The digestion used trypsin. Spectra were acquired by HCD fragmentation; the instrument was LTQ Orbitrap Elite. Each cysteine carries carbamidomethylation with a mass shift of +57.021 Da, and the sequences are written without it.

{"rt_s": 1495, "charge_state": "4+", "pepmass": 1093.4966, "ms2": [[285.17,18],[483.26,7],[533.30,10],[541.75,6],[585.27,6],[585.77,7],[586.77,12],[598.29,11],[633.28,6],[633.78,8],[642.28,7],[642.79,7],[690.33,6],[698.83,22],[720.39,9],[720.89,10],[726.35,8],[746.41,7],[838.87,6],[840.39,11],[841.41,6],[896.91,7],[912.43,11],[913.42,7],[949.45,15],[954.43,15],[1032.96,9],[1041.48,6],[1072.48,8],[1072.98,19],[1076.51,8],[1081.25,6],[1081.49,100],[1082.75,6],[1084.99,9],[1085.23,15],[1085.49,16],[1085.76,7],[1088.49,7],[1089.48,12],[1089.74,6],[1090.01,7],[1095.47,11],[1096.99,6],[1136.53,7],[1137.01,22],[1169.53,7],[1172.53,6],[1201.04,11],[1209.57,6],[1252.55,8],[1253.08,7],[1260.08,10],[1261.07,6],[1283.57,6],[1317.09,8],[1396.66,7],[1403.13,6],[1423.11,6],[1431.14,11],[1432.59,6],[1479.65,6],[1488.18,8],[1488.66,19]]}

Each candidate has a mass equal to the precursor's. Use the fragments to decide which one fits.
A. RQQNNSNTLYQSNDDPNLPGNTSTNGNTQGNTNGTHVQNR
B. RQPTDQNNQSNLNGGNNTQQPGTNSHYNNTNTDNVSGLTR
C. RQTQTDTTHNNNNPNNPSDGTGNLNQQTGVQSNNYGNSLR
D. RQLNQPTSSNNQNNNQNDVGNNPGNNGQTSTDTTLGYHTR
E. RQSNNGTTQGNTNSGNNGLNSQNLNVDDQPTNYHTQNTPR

RQPTDQNNQSNLNGGNNTQQPGTNSHYNNTNTDNVSGLTR, labeled B. Matched b and y ions per candidate: 1 for A, 24 for B, 2 for C, 2 for D and 1 for E.

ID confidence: 99%
Assignments: {"b(2)": 285.17, "b(4)": 483.26, "y(5)": 533.30, "b(9)++": 541.75, "b(10)++": 585.27, "b(10)++ iso1": 585.77, "b(5)": 598.29, "b(11)-H2O++": 633.28, "b(11)-NH3++": 633.78, "b(11)++": 642.28, "b(11)++ iso1": 642.79, "b(12)-NH3++": 690.33, "b(12)++": 698.83, "b(6)": 726.35, "y(7)": 746.41, "b(7)": 840.39, "y(16)++": 896.91, "b(8)": 954.43, "y(19)++": 1032.96, "b(19)++": 1041.48, "y(20)-H2O++": 1072.48, "y(20)-NH3++": 1072.98, "y(20)++": 1081.49, "b(20)-NH3++": 1096.99, "y(21)-H2O++": 1136.53, "y(21)-NH3++": 1137.01, "b(10)": 1169.53, "y(22)-NH3++": 1201.04, "y(22)++": 1209.57, "y(23)++": 1260.08, "b(11)": 1283.57, "y(24)++": 1317.09, "b(12)": 1396.66, "y(27)++": 1431.14, "y(28)-NH3++": 1479.65, "y(28)++": 1488.18}